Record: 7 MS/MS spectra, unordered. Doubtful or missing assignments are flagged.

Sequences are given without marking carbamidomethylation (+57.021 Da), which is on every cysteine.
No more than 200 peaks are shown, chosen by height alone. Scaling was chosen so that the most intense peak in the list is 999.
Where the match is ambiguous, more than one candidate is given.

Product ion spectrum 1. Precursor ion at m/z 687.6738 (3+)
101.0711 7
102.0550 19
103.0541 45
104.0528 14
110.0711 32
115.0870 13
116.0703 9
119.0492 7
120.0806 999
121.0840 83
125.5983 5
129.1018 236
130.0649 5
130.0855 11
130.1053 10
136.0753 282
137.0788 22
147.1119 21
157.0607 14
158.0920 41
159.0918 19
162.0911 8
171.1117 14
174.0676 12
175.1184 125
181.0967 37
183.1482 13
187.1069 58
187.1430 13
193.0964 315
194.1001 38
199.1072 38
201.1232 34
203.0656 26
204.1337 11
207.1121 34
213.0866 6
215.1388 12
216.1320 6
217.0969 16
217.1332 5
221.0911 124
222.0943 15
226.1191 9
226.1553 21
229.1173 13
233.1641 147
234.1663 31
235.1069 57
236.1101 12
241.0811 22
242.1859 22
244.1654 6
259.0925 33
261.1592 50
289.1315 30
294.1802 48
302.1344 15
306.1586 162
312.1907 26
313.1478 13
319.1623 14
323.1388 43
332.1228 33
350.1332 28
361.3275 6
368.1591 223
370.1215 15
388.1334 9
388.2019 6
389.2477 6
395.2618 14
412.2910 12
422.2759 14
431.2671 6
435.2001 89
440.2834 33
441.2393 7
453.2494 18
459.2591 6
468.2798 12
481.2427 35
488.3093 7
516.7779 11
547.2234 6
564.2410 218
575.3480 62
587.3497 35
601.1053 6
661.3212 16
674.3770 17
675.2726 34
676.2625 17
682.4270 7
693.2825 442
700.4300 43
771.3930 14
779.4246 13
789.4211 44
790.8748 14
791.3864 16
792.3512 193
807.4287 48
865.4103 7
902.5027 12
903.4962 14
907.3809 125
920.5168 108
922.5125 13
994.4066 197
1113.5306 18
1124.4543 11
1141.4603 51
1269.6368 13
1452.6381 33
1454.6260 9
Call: none found
Neutral mass: 2060.000 Da

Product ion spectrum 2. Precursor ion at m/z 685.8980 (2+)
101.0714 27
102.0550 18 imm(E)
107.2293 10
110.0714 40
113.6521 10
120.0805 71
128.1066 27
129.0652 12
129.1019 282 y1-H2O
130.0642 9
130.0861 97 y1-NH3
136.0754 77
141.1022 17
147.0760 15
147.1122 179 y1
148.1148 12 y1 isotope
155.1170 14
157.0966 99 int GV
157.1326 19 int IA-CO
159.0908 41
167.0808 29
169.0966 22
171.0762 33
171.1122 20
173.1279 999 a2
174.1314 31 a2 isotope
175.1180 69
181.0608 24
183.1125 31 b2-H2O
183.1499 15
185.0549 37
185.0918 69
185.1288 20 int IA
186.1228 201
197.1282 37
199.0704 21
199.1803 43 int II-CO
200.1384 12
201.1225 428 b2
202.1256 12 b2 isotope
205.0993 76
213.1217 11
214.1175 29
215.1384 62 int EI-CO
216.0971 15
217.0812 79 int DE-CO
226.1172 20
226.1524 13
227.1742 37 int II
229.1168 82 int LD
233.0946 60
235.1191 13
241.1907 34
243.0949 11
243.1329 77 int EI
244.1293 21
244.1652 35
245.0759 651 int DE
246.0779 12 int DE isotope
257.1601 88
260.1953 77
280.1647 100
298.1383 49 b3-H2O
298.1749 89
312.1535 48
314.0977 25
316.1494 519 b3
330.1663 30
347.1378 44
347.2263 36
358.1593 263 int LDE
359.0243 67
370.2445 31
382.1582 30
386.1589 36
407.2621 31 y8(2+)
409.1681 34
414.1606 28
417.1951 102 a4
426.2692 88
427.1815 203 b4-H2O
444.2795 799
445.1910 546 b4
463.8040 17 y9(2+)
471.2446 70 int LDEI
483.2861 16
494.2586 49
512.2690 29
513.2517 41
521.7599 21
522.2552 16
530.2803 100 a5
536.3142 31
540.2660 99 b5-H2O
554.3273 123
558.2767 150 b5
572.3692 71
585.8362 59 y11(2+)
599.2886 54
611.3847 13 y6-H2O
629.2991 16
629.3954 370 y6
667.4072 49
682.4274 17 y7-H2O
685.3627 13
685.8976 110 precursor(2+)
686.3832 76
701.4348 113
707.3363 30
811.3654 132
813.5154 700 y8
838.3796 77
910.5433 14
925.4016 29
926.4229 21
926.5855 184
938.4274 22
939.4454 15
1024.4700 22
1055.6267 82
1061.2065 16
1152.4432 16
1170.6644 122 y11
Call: SLDEIIASK[+14.0157]PGVK - likely
Neutral mass: 1369.781 Da

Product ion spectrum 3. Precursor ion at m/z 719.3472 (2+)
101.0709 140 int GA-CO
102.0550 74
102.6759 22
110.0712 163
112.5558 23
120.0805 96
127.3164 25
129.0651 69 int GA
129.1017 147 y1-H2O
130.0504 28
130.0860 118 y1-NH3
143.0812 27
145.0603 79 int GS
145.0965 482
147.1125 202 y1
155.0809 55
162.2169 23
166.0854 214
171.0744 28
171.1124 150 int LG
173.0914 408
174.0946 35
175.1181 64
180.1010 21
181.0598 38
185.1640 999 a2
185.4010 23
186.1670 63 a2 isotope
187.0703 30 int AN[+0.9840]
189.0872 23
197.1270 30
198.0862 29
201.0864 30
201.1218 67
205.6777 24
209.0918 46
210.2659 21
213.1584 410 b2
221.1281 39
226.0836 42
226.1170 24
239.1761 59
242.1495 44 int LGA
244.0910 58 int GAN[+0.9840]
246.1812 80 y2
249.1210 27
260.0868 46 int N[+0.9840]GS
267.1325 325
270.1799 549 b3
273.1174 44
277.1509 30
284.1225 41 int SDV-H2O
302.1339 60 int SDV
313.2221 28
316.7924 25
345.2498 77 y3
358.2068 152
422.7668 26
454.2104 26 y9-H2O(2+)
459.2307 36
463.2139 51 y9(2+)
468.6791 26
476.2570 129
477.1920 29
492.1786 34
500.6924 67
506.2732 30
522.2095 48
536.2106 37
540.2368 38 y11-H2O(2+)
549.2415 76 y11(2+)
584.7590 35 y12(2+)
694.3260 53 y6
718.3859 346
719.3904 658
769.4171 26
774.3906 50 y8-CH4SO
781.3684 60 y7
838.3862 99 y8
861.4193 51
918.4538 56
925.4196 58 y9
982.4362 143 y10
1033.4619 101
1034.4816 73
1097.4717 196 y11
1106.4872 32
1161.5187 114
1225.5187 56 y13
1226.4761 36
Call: VLGAN[+0.9840]GSGSM[+15.9949]SDVVK - confident
Elemental formula: C58H100N16O24S; Monoisotopic mass: 1436.6817 Da; Bonds covered: 11 of 14; Neutral mass: 1436.680 Da

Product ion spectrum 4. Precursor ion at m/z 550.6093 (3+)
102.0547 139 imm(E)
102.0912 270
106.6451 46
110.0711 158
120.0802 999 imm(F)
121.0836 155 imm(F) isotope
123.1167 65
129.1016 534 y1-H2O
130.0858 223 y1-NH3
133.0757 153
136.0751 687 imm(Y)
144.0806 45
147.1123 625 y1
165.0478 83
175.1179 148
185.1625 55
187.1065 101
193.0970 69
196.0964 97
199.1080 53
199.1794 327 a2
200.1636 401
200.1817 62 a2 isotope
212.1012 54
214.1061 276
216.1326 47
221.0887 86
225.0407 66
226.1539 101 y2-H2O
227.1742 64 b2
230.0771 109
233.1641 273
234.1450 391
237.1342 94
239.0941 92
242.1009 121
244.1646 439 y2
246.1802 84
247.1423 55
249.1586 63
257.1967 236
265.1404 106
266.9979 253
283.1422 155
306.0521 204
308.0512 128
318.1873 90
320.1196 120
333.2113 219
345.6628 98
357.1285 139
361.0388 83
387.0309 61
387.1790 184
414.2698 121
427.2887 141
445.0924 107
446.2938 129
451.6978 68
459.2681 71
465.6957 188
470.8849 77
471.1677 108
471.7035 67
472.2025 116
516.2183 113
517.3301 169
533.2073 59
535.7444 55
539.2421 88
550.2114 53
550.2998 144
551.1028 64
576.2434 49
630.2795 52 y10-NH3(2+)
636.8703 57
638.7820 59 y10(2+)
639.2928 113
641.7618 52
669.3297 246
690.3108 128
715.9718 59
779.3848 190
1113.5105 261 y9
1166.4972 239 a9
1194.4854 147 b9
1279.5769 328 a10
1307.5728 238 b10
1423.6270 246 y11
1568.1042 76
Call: LIFYPEETYLVPK and a calcium ion in place of two protons (+37.947 Da), position not fixed by the fragments - probable
Neutral mass: 1648.806 Da

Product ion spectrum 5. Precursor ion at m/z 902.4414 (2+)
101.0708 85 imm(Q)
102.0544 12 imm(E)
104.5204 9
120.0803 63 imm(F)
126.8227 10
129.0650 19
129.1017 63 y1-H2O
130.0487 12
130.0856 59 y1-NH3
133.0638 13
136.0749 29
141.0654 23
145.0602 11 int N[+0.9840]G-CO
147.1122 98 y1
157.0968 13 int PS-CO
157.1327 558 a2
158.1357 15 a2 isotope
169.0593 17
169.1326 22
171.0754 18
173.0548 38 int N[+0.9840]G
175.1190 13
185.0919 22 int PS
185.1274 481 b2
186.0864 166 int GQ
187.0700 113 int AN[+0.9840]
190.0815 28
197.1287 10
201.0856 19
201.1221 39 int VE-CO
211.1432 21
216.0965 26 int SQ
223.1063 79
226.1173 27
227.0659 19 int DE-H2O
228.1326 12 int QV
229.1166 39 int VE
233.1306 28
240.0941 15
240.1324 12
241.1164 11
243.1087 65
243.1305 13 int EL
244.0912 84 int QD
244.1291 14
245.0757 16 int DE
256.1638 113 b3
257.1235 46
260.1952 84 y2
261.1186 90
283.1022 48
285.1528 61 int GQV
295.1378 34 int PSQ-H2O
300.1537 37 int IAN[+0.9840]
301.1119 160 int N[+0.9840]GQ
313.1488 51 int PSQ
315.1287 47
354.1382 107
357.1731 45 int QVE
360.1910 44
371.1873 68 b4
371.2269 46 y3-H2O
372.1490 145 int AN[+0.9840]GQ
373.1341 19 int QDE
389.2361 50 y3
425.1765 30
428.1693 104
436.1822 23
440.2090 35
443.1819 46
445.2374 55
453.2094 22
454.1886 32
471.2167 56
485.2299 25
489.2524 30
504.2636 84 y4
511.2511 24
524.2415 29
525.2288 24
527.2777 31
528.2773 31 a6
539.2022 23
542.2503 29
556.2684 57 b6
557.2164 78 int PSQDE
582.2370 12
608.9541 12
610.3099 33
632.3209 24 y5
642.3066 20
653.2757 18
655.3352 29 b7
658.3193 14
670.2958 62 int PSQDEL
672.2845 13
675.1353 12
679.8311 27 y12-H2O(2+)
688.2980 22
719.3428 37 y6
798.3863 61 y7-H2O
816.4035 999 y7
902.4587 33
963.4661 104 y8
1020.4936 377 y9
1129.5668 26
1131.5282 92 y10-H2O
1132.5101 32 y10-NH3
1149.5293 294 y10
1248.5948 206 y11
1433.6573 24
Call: AIAN[+0.9840]GQVEGFPSQDELK - confident
Elemental formula: C78H122N20O29; Monoisotopic mass: 1802.8687 Da; Bonds covered: 14 of 16; Neutral mass: 1802.868 Da

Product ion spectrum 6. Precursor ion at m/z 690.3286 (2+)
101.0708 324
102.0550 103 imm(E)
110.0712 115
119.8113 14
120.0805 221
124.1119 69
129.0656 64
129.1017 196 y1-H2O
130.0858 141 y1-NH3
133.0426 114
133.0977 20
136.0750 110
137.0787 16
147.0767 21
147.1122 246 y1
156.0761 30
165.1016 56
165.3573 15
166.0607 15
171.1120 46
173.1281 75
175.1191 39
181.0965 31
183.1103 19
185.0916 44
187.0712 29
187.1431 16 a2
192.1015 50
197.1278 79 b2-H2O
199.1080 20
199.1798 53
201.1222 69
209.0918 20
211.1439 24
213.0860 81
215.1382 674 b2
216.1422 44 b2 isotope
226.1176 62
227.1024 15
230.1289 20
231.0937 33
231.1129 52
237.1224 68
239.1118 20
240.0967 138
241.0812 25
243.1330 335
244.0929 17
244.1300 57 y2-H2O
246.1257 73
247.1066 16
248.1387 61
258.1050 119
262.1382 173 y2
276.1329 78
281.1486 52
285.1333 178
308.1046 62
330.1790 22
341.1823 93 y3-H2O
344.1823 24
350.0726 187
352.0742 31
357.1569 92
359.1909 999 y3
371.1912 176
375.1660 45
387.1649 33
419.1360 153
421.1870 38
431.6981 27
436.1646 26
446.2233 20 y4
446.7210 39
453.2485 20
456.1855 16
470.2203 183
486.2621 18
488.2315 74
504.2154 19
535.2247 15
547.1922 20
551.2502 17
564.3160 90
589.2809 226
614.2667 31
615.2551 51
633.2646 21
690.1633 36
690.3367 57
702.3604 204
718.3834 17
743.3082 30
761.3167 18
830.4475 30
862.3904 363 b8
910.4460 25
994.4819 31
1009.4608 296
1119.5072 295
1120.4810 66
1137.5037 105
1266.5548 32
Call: TLNEM[+15.9949]LSGASPDK selected as M+1 - probable
Elemental formula: C56H95N15O23S; Monoisotopic mass: 1377.6446 Da; Bonds covered: 6 of 12; Neutral mass: 1378.643 Da (M+1 peak)

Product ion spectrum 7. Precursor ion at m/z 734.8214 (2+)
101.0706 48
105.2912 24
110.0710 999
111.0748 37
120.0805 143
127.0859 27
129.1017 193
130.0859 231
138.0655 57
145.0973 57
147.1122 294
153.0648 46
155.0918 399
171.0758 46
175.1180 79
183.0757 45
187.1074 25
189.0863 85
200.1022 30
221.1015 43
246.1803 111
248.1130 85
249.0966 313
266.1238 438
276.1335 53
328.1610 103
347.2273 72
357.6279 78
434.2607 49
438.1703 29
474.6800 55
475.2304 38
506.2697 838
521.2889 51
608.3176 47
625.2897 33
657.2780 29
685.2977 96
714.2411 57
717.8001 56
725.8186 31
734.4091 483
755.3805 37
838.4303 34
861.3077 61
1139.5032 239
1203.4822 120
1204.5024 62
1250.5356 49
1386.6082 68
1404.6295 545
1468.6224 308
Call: no confident match
Neutral mass: 1467.628 Da

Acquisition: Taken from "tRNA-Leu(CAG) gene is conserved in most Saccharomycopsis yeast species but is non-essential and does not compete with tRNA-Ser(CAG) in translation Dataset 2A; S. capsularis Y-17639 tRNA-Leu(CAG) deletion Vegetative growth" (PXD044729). Sample source (organism): Saccharomycopsis capsularis. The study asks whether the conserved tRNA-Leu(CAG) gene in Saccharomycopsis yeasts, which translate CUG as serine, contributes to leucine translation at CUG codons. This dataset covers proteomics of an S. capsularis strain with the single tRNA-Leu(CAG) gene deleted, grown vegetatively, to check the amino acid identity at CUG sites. Cells from YPD agar (3 days, 25°C) lysed and digested with LysC/trypsin using the Preomics iST kit (whole lysate or iST fractionation); C18 nanoLC with an ACN gradient; Q Exactive data-dependent top-12 HCD acquisition. Digestion was done with trypsin. MS/MS acquired on Q Exactive. Multiply charged fragments may be listed at their singly charged m/z, since the data were charge-deconvoluted.